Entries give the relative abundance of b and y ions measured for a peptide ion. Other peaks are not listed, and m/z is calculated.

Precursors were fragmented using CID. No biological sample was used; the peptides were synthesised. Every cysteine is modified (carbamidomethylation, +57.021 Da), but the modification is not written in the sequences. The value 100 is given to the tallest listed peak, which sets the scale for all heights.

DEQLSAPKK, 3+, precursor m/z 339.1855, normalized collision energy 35
138.108 1 y2++
147.113 10 y1+
186.634 5 y3++
222.152 9 y4++
245.077 56 b2+
265.668 27 y5++
275.208 4 y2+
322.211 100 y6++
372.261 17 y3+
373.135 17 b3+
386.240 84 y7++
435.222 14 b8++
443.298 9 y4+
450.761 11 y8++
530.330 7 y5+
573.251 3 b5+
643.414 1 y6+
644.289 1 b6+
741.341 1 b7+

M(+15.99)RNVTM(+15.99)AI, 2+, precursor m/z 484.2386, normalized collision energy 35
203.139 11 y2+
259.131 1 b4++
304.144 2 b2+
350.174 9 y3+
383.173 18 b6++
418.187 2 b3+
418.691 100 b7++
451.222 10 y4+
517.255 12 b4+
550.291 1 y5+
618.303 11 b5+
664.333 2 y6+
765.338 23 b6+
820.435 1 y7+
836.375 14 b7+

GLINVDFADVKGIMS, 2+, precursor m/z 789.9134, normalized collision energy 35
237.090 9 y2+
284.197 2 b3+
350.174 1 y3+
375.197 1 y7++
398.240 3 b4+
407.196 3 y4+
484.250 1 y9++
497.308 17 b5+
535.291 33 y5+
586.819 2 b11++
591.297 1 y11++
612.335 8 b6+
615.330 7 b12++
634.359 14 y6+
648.319 3 y12++
671.872 27 b13++
704.861 12 y13++
737.392 100 b14++
749.386 24 y7+
759.404 15 b7+
761.403 32 y14++
820.423 23 y8+
830.441 16 b8+
945.468 11 b9+
967.492 20 y9+
1044.536 27 b10+
1082.519 62 y10+
1172.631 12 b11+
1181.587 9 y11+
1229.652 9 b12+
1295.630 14 y12+
1342.737 79 b13+
1408.714 1 y13+
1473.777 1 b14+

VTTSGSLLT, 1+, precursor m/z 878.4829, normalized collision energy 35
302.171 1 b3+
346.234 1 y3+
389.203 1 b4+
433.266 1 y4+
446.225 5 b5+
490.287 2 y5+
533.257 3 b6+
577.319 8 y6+
646.341 32 b7+
678.367 19 y7+
759.425 100 b8+
779.415 2 y8+

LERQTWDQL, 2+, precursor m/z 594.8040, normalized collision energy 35
243.134 15 b2+
260.160 12 y2+
264.150 1 b4++
375.187 19 y3+
399.235 16 b3+
407.714 3 b6++
465.227 31 b7++
473.741 18 y7++
527.294 16 b4+
529.257 100 b8++
538.262 8 y8++
561.267 14 y4+
628.341 31 b5+
662.314 6 y5+
790.373 7 y6+
814.421 67 b6+
929.448 44 b7+
946.474 12 y7+
1057.506 5 b8+
1075.517 1 y8+